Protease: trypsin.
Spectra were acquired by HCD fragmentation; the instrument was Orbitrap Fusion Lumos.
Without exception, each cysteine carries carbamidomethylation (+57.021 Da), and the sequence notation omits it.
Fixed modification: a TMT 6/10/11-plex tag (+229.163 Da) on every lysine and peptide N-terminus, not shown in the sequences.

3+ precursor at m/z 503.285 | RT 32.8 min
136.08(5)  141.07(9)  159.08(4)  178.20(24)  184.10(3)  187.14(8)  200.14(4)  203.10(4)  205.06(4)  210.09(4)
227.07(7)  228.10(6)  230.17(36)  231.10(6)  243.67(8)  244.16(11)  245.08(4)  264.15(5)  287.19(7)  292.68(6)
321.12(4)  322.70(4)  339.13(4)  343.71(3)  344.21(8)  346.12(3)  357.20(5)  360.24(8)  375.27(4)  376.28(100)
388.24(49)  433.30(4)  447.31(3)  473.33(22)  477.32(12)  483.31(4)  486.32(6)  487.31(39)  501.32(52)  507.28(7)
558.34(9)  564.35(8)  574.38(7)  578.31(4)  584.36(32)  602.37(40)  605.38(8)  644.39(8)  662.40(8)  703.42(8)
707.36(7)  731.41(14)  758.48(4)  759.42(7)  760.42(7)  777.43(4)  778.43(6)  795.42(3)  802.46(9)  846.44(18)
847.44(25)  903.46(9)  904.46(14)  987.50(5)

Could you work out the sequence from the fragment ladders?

Precursor: m/z 503.285; charge: 3+; neutral mass: 1506.833 Da.

y series from the C-terminal end, starting value H2O + H+ (19.018):
y1 376.28: +357.26 = K(+229.16)
y3 605.38: +229.10 = a gap that could be Q + T
y4 662.40: +57.02 = G
y5 777.43: +115.03 = D
From the final y ion to the full peptide (MH+): 730.41 = unidentified residues

b ladder, read from the N-terminal end, beginning with a proton (1.007):
b1 287.19: +286.18 = G with the terminal +229.16
b2 388.24: +101.05 = T
b3 501.32: +113.08 = L/I
b4 602.37: +101.05 = T
b5 731.41: +129.04 = E
b6 846.44: +115.03 = D
b7 903.46: +57.02 = G
From: last b ion; to: whole peptide (MH+ - H2O); difference: 586.37 = unidentified residues

Reading, N- to C-terminus: GTLTEDG<gap 229.10>K (unresolved stretches are given as masses). L stands for leucine or isoleucine, which have the same mass.

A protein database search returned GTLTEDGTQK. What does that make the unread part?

- TQ: calculated 229.106, observed 229.10
The whole peptide comes to 1506.830 Da, against 1506.833 measured.

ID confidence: confident, 99%
Fragment ions:
376.28,y1
501.32,b3
388.24,b2
602.37,b4
487.31,y2-NH3
230.17,whole tag
584.36,b4-H2O
473.33,a3
846.44,b6
731.41,b5
244.16,y2-NH3²⁺
903.46,b7
141.07,int. GT-H2O
662.40,y4
360.24,a2
605.38,y3
644.39,y4-H2O
703.42,a5
574.38,a4
227.07,int. ED-H2O
759.42,y5-H2O
287.19,b1
231.10,int. TE
486.32,y2-H2O
777.43,y5
245.08,int. ED
322.70,y4-H2O²⁺
203.10,int. TE-CO
483.31,b3-H2O
159.08,int. GT
346.12,int. TED